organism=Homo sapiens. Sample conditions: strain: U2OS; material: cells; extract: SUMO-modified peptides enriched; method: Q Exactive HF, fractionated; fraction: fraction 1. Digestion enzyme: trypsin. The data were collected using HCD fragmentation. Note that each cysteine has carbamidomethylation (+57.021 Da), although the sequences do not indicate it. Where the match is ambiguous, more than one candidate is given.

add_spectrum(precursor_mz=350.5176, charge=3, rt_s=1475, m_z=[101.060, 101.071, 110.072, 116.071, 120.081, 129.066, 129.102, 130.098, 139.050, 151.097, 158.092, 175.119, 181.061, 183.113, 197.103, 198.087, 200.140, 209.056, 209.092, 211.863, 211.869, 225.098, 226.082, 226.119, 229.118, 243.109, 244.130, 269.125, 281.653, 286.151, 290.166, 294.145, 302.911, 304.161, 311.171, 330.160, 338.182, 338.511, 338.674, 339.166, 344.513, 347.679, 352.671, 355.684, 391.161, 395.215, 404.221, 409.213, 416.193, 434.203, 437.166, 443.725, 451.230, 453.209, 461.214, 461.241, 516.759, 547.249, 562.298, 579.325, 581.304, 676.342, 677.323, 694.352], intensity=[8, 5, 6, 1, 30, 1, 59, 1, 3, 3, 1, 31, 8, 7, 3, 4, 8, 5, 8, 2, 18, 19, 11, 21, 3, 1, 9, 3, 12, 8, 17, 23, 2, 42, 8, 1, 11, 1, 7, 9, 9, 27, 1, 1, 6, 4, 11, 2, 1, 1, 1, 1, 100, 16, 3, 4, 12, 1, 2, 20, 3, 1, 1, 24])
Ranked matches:
  QNIN(deam)KFER - firm, 99%
Modifications: deamidation on N4
Theoretical neutral mass: 1048.5302 Da
Backbone bonds with an ion: 7 of 7
Protein: Protein Wiz (WIZ, O95785)
Location: 1530-1537
Organism: Homo sapiens
Residues the ladder does not order: none
Annotated peaks:
a1 101.071
imm F 120.081
y1-NH3 158.092
y1 175.119
b2-H2O 225.098
b2-NH3 226.082
y3++ 226.119
internal-IN(deam) 229.118
b2 243.109
internal-N(deam)K 244.130
y4-NH3++ 281.653
y2-H2O 286.151
y4++ 290.166
y2 304.161
b3-H2O 338.182
y5-H2O++ 338.674
b3-NH3 339.166
precursor-H2O+++ 344.513
y5++ 347.679
y6-H2O++ 395.215
y6++ 404.221
y3-NH3 434.203
y3 451.230
b4-H2O 453.209
y7++ 461.241
y4-NH3 562.298
y4 579.325
b5-H2O 581.304
y5-H2O 676.342
y5-NH3 677.323
y5 694.352